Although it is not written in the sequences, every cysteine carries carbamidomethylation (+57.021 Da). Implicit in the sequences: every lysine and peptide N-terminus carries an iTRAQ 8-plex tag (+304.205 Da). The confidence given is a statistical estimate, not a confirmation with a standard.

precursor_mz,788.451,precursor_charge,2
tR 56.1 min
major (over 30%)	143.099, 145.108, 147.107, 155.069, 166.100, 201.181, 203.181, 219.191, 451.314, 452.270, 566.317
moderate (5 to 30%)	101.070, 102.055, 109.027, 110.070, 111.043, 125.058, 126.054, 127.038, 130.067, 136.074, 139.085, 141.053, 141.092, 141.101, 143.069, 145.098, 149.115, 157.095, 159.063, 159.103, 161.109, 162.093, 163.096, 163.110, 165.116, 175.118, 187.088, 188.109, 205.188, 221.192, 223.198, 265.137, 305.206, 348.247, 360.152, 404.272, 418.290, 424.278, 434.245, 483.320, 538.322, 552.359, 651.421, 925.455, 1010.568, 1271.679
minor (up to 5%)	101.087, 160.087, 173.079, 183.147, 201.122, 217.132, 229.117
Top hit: FNPFDVTK
Match probability: 0.90
PTMs: only the fixed ones; Share of listed intensity explained: 21%; Cleavages seen: 5 of 7; Neutral mass: 1574.887 Da
Assigned peaks:
  305.206 cleaved tag
  424.278 a1+
  451.314 y1+
  452.270 b1+
  538.322 a2+
  552.359 y2+
  566.317 b2+
  651.421 y3+
  925.455 b5+
  1010.568 y6+

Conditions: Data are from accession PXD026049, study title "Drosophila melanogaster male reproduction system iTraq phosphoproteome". The sample originates from Drosophila melanogaster. Male reproductive systems (testis, accessory gland, ejaculatory duct and bulb) dissected; proteins extracted, digested, iTRAQ-labelled, phosphopeptides enriched with TiO2; LC-MS/MS on Q Exactive HF. Sample details: material: male reproductive system (testis, accessory gland, ejaculatory duct, ejaculatory bulb); extract: TiO2 phosphopeptide enrichment; mixed conditions: Wolbachia wMel-infected and uninfected males, 3 replicates each. Cleavage enzyme: trypsin. The instrument in this experiment was Q Exactive HF; ions were fragmented by HCD.